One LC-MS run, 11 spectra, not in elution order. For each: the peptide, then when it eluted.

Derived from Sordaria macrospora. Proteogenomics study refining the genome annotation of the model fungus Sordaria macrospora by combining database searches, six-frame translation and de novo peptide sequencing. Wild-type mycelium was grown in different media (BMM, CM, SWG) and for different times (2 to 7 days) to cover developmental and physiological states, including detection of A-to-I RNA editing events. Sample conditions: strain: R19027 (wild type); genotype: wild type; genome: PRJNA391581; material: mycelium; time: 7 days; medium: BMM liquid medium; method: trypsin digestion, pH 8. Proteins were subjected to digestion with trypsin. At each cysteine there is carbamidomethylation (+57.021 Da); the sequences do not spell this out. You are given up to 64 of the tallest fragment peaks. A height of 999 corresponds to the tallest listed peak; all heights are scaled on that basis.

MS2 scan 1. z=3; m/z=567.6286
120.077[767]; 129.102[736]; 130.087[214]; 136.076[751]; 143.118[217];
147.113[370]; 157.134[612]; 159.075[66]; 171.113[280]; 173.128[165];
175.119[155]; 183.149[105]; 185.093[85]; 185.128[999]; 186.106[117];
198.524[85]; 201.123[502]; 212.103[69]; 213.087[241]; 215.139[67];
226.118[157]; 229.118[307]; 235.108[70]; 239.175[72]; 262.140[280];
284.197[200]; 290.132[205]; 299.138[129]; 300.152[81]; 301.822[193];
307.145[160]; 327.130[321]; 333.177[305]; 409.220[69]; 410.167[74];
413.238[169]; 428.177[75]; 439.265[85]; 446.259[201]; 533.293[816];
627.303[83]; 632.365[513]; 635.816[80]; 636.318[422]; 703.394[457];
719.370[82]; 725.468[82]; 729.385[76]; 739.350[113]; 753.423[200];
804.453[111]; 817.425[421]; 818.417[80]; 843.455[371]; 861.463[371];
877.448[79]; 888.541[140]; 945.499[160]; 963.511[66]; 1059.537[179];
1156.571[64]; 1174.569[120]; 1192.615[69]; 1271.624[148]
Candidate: IAVEPDNTGTAVSLADK [99%]
Marked peaks:
mz,ion
129.102,y1-H2O
130.087,y1-NH3
143.118,internal AV-CO
147.113,y1
157.134,a2
159.075,internal TG
171.113,internal AV
173.128,internal SL-CO
185.093,internal PD-CO
185.128,b2
201.123,internal SL
213.087,internal PD
229.118,internal VE
262.140,y2
284.197,b3
327.130,internal PDN
333.177,y3
413.238,b4
428.177,internal PDNT
446.259,y4
533.293,y5
632.365,y6
635.816,y13-H2O²⁺
636.318,y13-NH3²⁺
703.394,y7
739.350,b7
804.453,y8
843.455,y9-H2O
861.463,y9
945.499,y10-NH3
1059.537,y11-NH3
1174.569,y12-NH3
1271.624,y13-NH3
RT (min): 46.6

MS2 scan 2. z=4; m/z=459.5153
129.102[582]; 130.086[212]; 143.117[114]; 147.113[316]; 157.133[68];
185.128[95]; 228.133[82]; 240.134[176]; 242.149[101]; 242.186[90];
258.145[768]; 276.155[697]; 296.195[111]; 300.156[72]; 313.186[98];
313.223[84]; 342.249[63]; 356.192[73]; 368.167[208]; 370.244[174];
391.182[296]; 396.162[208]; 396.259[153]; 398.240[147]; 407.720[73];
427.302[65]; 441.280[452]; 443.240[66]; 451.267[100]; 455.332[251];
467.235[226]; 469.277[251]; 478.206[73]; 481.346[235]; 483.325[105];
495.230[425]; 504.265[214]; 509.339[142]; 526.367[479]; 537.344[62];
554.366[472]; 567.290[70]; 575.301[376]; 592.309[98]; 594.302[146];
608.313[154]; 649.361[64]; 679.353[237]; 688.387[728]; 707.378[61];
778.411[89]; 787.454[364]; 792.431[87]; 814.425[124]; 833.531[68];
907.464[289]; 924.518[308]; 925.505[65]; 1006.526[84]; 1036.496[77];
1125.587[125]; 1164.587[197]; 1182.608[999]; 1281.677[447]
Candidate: IKQLAVGSNHVLALDEK [99%]
Marked peaks:
mz,ion
129.102,y1-H2O
130.086,y1-NH3
147.113,y1
157.133,internal LA-CO
185.128,internal LA
228.133,internal AVG
242.149,internal QL
242.186,b2
258.145,y2-H2O
276.155,y2
300.156,internal ALD
313.186,internal QLA
342.249,a3
370.244,b3
391.182,y3
396.162,internal GSNH
441.280,internal KQLA
455.332,a4
483.325,b4
504.265,y4
526.367,a5
554.366,b5
575.301,y5
688.387,y6
787.454,y7
924.518,y8
1125.587,y10
1182.608,y11
1281.677,y12
RT (min): 35.1

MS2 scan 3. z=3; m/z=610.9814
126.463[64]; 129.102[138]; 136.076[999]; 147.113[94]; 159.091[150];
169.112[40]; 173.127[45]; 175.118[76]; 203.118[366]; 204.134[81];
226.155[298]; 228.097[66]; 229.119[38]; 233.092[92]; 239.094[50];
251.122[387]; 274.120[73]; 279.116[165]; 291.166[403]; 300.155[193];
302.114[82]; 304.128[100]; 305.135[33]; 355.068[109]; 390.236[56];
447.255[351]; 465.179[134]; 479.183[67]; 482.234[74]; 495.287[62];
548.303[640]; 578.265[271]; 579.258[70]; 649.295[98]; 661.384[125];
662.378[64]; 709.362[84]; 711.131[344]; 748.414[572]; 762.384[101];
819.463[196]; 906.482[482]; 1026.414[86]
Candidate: FMADIIAYSASLTGVSGK [99%]
Marked peaks:
mz,ion
129.102,y1-H2O
136.076,Y immonium
147.113,y1
204.134,y2
229.119,internal DI
251.122,a2
279.116,b2
291.166,y3
300.155,internal ADI
390.236,y4
447.255,y5
465.179,b4
548.303,y6
578.265,b5
661.384,y7
748.414,y8
762.384,b7
819.463,y9
906.482,y10
RT (min): 86.0

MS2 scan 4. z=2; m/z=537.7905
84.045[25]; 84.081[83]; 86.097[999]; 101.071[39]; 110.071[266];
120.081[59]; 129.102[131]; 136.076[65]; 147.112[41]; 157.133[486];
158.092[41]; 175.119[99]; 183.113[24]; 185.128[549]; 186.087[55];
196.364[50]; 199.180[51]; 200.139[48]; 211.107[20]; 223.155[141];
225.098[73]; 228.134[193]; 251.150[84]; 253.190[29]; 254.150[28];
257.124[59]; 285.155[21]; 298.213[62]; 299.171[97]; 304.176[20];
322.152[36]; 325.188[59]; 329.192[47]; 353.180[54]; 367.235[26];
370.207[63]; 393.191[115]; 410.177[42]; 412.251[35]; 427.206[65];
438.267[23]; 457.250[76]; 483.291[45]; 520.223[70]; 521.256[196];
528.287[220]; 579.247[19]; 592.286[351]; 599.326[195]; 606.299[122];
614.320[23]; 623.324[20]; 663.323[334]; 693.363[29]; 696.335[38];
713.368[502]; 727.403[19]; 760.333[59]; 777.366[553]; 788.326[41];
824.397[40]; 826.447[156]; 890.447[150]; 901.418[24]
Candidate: ALINAAQAM[Oxidation]R [99%]
Marked peaks:
mz,ion
84.045,Q-NH3 immonium
86.097,L/I immonium
101.071,Q immonium
157.133,a2
158.092,y1-NH3
175.119,y1
185.128,b2
186.087,internal NA
200.139,internal IN-CO
228.134,internal IN
257.124,internal NAA
298.213,b3
299.171,internal INA
322.152,y2
329.192,y3-CH4SO
370.207,internal INAA
393.191,y3
412.251,b4
457.250,y4-CH4SO
483.291,b5
528.287,y5-CH4SO
592.286,y5
599.326,y6-CH4SO
663.323,y6
713.368,y7-CH4SO
760.333,y7-NH3
777.366,y7
826.447,y8-CH4SO
890.447,y8
RT (min): 21.6

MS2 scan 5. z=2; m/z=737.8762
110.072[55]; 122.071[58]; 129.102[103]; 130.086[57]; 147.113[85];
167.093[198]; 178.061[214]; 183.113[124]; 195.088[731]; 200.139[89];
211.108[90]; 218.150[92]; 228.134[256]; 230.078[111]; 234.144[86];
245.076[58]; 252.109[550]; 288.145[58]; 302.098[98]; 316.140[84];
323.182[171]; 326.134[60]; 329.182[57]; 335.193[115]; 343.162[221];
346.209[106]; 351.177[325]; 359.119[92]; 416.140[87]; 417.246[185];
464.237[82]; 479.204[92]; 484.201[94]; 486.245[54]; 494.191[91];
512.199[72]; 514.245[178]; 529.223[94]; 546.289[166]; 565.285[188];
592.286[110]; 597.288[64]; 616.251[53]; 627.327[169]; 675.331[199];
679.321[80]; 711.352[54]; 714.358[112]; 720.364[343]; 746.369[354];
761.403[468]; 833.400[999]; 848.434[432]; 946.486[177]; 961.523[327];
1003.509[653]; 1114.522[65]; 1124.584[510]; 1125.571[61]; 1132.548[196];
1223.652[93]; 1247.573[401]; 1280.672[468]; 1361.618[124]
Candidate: GHGVYLSPVTETSK [90%]
Marked peaks:
mz,ion
110.072,H immonium
129.102,y1-H2O
130.086,y1-NH3
147.113,y1
167.093,a2
195.088,b2
234.144,y2
252.109,b3
323.182,a4
335.193,y3
351.177,b4
464.237,y4
486.245,a5
514.245,b5
565.285,y5
627.327,b6
714.358,b7
761.403,y7
848.434,y8
961.523,y9
1124.584,y10
1223.652,y11
1280.672,y12
Probable co-eluting peptide: INDEGLSAEEAQAK, charge 2, m/z 737.85; its peaks: y2 218.150, b2 228.134, b3 343.162, y3 346.209, y4 417.246, b5 529.223, y5 546.289, y6 675.331, y7 746.369, y8 833.400, y9 946.486, y10 1003.509, y11 1132.548, y12 1247.573, y13 1361.618
RT (min): 24.0

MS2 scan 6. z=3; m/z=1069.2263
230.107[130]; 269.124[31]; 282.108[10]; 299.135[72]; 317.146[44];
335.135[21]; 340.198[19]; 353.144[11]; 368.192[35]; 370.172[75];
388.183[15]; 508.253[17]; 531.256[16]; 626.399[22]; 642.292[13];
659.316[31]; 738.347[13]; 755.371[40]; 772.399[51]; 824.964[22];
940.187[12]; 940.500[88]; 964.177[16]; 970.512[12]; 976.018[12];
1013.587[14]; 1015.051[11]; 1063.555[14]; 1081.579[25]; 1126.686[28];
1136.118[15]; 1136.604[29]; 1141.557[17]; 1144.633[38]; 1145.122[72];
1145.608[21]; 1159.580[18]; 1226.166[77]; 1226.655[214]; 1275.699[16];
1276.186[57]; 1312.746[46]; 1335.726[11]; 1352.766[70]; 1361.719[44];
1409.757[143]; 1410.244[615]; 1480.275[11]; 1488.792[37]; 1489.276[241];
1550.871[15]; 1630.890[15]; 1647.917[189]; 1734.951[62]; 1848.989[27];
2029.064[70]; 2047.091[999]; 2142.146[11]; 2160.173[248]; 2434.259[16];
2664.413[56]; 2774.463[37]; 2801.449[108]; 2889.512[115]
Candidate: TQSAPGNVYQLPTNSPPTPELGSSRPLLQR [99%]
Marked peaks:
mz,ion
269.124,internal PGN
299.135,b3-H2O
317.146,b3
368.192,internal PGNV
370.172,b4-H2O
388.183,b4
531.256,internal PGNVY
626.399,y5
659.316,internal PGNVYQ
738.347,b8-NH3
755.371,b8
1013.587,y9
1015.051,y19-H2O²⁺
1063.555,p-NH3³⁺
1126.686,y10
1136.118,y21-NH3²⁺
1141.557,b11-H2O
1144.633,y21²⁺
1159.580,b11
1226.166,y22²⁺
1275.699,y23²⁺
1335.726,y12-NH3
1352.766,y12
1409.757,y26²⁺
1480.275,y28-NH3²⁺
1488.792,y28²⁺
1550.871,y14
1630.890,y15-NH3
1647.917,y15
1734.951,y16
1848.989,y17
2029.064,y19-H2O
2047.091,y19
2142.146,y20-H2O
2160.173,y20
2434.259,y22-NH3
2664.413,y24
2801.449,y26-NH3
2889.512,y27
RT (min): 61.8

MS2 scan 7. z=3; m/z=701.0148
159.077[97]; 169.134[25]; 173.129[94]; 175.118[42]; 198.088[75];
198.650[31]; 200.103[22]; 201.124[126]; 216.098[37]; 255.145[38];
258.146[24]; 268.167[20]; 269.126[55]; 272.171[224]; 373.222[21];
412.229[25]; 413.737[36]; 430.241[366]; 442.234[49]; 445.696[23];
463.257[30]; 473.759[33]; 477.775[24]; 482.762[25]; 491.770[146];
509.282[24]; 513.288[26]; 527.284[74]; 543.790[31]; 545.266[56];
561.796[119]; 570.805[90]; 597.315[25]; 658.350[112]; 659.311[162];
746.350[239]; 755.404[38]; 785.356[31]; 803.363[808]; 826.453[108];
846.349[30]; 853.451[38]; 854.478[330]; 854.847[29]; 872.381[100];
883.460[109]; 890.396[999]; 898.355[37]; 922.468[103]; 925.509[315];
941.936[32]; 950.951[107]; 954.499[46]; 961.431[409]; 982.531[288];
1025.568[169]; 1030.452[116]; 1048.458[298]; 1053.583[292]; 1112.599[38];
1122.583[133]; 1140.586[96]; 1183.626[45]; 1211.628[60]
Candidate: VTTERAPVAGASASGSNDGTPR [99%]
Marked peaks:
mz,ion
159.077,internal AS
173.129,a2
175.118,y1
198.088,internal GAS-H2O
200.103,internal AGA
201.124,b2
216.098,internal GAS
255.145,y2-NH3
268.167,internal APV
272.171,y2
373.222,y3
412.229,y4-H2O
430.241,y4
445.696,y9²⁺
463.257,b9²⁺
482.762,b10-H2O²⁺
491.770,b10²⁺
527.284,b11²⁺
545.266,y5
561.796,b12-H2O²⁺
570.805,b12²⁺
597.315,b13-H2O²⁺
658.350,b6
659.311,y6
746.350,y7
755.404,b7
785.356,y8-H2O
803.363,y8
854.478,b8
872.381,y9-H2O
890.396,y9
925.509,b9
941.936,y20-H2O²⁺
950.951,y20²⁺
961.431,y10
982.531,b10
1025.568,a11
1030.452,y11-H2O
1048.458,y11
1053.583,b11
1112.599,a12
1122.583,b12-H2O
1140.586,b12
1211.628,b13
RT (min): 14.6

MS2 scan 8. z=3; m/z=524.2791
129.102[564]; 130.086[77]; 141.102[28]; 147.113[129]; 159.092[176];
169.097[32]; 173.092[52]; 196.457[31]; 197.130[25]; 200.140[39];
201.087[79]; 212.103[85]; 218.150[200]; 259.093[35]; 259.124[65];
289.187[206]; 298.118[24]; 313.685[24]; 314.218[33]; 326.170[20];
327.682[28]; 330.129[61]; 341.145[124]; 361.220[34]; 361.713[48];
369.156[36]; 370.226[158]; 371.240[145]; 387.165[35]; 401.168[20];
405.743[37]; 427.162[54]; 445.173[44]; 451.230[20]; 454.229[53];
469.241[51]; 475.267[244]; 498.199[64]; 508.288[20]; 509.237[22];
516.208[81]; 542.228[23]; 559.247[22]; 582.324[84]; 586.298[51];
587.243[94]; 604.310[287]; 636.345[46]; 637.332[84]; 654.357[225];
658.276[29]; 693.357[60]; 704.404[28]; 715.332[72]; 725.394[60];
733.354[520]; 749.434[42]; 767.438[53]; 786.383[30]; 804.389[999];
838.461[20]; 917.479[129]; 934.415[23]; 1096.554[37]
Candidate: GKKPNELAEEWAAK [99%]
Marked peaks:
mz,ion
129.102,y1-H2O
130.086,y1-NH3
147.113,y1
159.092,W immonium
169.097,b2-NH3
173.092,internal AE-CO
200.140,y2-H2O
201.087,internal AE
212.103,internal PN
218.150,y2
259.093,internal EE
289.187,y3
314.218,b3
327.682,b6²⁺
330.129,internal AEE
341.145,internal PNE
369.156,internal EWA-H2O
387.165,internal EWA
427.162,internal EEW-H2O
445.173,internal EEW
454.229,internal PNEL
469.241,internal KPNE
475.267,y4
508.288,b5-NH3
516.208,internal AEEW
586.298,y5-H2O
604.310,y5
636.345,b6-H2O
637.332,b6-NH3
654.357,b6
693.357,y12²⁺
733.354,y6
749.434,b7-H2O
767.438,b7
786.383,y7-H2O
804.389,y7
917.479,y8
1096.554,b10
RT (min): 20.5

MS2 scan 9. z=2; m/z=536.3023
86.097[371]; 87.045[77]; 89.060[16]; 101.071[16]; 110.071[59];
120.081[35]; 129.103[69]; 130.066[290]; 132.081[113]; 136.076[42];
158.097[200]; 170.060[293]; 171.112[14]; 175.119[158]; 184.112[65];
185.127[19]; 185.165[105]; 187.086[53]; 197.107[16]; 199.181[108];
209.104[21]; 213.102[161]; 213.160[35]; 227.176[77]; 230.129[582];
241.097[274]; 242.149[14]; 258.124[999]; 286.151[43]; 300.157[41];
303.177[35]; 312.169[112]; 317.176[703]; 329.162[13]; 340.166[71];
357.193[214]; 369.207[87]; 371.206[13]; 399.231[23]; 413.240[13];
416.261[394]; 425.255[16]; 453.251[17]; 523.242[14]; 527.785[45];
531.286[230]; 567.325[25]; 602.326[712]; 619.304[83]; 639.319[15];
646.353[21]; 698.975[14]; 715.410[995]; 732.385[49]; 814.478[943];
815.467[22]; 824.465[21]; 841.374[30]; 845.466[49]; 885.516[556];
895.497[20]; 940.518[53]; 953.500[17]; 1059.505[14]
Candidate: WAVLADLQR [99%]
Marked peaks:
mz,ion
86.097,L/I immonium
101.071,Q immonium
171.112,internal AV
175.119,y1
185.127,internal LA
185.165,internal VL-CO
213.160,internal VL
230.129,a2
242.149,internal LQ
258.124,b2
286.151,y2-NH3
300.157,internal LAD
303.177,y2
357.193,b3
399.231,y3-NH3
413.240,internal LADL
416.261,y3
527.785,p-NH3²⁺
531.286,y4
602.326,y5
715.410,y6
814.478,y7
885.516,y8
RT (min): 57.7

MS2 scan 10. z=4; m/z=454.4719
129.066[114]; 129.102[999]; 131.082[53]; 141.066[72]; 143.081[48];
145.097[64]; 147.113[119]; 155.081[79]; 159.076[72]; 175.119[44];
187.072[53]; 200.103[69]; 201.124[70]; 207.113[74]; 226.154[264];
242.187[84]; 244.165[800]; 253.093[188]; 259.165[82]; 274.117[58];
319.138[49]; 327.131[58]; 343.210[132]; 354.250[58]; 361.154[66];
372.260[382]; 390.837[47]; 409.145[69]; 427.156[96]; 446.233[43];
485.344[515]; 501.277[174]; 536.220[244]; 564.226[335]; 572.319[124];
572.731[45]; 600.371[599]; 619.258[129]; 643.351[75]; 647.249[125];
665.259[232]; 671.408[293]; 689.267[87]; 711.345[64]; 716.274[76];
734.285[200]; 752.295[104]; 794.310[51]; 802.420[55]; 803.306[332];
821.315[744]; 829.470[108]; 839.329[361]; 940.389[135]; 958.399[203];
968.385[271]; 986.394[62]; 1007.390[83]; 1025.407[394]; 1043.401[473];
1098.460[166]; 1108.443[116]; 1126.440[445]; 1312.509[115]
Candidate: HDSSHTSSFGTADIKPK [99%]
Marked peaks:
mz,ion
129.102,y1-H2O
131.082,internal GT-CO
141.066,internal GT-H2O
147.113,y1
159.076,internal GT
187.072,internal AD
226.154,y2-H2O
242.187,internal IK
244.165,y2
253.093,b2
354.250,y3-H2O
372.260,y3
409.145,b4-H2O
427.156,b4
485.344,y4
572.731,b11²⁺
600.371,y5
647.249,b6-H2O
665.259,b6
671.408,y6
734.285,b7-H2O
752.295,b7
821.315,b8-H2O
829.470,y8
839.329,b8
958.399,a9
968.385,b9-H2O
986.394,b9
1025.407,b10-H2O
1312.509,b13-H2O
RT (min): 11.3

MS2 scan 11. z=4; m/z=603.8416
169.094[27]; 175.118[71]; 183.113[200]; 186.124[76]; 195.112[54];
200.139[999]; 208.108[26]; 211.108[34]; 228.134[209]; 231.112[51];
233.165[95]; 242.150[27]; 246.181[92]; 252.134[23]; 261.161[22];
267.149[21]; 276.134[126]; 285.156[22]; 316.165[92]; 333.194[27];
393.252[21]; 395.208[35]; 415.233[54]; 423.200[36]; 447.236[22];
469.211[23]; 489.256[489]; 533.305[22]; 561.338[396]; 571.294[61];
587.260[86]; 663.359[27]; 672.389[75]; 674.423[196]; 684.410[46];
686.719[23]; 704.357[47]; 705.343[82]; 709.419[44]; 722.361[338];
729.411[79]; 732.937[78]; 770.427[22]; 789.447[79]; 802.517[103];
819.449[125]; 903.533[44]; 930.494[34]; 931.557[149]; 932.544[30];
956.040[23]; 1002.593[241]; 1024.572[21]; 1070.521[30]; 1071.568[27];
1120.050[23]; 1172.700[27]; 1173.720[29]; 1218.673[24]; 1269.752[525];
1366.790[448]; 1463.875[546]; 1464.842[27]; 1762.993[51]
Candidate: NLGAFFGKNPPPGIAEKLPAFVK [99%]
Marked peaks:
mz,ion
186.124,internal GK
195.112,internal PP
200.139,a2
211.108,b2-NH3
228.134,b2
242.150,internal LGA
246.181,y2
252.134,internal PPG
267.149,b3-H2O
276.134,internal GAF
285.156,b3
316.165,internal PAF
393.252,y3
415.233,internal PAFV
423.200,internal GAFF
447.236,internal FGKN
533.305,internal PPPGIA
561.338,y5
674.423,y6
789.447,y15²⁺
802.517,y7
931.557,y8
1002.593,y9
1172.700,y11
1269.752,y12
1366.790,y13
1463.875,y14
1762.993,y17
RT (min): 69.6